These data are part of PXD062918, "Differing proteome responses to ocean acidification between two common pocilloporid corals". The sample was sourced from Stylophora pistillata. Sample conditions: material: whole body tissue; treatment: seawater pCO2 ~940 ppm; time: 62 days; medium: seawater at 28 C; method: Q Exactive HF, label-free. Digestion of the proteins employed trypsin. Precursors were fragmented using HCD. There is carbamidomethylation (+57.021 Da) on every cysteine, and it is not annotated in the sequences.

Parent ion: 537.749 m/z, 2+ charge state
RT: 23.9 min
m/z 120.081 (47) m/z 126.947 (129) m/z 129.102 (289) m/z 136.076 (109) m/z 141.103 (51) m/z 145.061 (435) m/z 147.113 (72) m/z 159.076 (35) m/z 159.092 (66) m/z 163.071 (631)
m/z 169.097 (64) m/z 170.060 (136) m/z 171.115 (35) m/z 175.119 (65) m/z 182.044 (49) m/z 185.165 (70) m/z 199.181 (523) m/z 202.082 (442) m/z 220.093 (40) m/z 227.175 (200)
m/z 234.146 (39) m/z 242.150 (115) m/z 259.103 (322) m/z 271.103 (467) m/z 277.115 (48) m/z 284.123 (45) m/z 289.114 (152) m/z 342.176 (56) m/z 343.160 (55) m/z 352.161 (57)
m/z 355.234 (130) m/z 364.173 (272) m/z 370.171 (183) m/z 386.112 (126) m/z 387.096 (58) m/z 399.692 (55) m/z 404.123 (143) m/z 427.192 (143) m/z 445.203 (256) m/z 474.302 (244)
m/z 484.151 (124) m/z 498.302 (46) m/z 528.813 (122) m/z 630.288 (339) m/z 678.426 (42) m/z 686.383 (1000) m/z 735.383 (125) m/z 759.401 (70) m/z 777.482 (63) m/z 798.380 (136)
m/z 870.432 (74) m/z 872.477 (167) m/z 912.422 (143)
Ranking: {"LLQCDPAGGSG": "99%"}
Modifications: only the fixed ones
Intensity explained: 49%
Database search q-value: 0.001
Species: Stylophora pistillata
Precursor neutral mass: 1073.483 Da
Interpreted peaks: 141.103: int(PA-28), 145.061: y2-18, 163.071: y2, 169.097: int(PA), 199.181: a2, 202.082: y3-18, 220.093: y3, 227.175: b2, 242.150: int(LQ), 259.103: y4-18, 277.115: y4, 284.123: int(DPA), 355.234: b3, 370.171: int(PAGGS), 404.123: int(QCD), 427.192: y6-18, 445.203: y6, 630.288: b5, 798.380: b7, 912.422: b9